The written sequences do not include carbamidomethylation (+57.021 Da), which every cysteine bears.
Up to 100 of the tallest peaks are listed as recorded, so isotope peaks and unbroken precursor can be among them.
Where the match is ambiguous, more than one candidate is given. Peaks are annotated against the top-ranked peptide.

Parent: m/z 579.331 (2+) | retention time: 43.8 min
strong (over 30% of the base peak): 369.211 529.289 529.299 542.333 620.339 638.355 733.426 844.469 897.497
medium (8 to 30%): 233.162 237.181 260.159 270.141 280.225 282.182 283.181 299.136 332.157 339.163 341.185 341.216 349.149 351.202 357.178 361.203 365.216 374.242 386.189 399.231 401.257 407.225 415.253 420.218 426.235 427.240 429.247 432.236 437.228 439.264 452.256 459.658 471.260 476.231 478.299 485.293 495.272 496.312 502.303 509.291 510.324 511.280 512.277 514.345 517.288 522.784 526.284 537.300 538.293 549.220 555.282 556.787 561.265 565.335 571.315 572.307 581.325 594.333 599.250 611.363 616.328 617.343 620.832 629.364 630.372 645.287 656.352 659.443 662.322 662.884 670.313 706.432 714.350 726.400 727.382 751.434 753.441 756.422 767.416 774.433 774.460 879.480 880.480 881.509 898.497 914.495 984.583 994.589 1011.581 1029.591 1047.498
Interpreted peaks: y2 260.159; y3 361.203; y4 432.236; y5 529.299; y6 616.328; y9 897.497; b4 429.247; b5 542.333; b6 629.364; b10 1011.581; y5-H2O 511.280; y5-NH3 512.277; y9-H2O 879.480; b6-H2O 611.363; b9-H2O 880.480; a2 233.162; y9 isotope 898.497
Leading candidate: FLPALSPATLQ - 0.99
PTMs: none | Formula: C55H88N12O15 | Monoisotopic mass: 1156.6492 Da | Intensity explained: 20% | Bond coverage: 8 of 10 | Taxon: Caulobacter vibrioides

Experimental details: Derived from Caulobacter vibrioides NA1000. The sample: strain: NA1000; material: whole cells. Peptides were generated by digestion with trypsin. Instrument used: timsTOF Pro.